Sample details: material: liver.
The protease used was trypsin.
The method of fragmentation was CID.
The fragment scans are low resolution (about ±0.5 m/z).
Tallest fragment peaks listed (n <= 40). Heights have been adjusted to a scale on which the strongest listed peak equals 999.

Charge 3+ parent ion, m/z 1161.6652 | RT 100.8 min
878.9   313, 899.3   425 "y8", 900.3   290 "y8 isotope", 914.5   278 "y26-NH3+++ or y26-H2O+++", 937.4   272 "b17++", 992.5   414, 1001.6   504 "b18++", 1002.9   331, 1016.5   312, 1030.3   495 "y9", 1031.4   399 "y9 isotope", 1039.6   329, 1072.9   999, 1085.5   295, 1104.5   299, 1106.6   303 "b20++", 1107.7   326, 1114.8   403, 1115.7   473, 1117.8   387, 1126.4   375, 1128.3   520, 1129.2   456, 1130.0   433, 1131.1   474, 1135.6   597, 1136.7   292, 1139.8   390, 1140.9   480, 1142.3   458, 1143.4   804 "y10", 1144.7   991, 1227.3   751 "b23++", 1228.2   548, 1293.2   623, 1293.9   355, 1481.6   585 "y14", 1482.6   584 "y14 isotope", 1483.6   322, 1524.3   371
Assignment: [Carbamidomethyl]-VFPPNLEKPTLAIIGLIQPLGAIMPISELQGR, doubtful, 30%
Precursor neutral mass: 3481.974 Da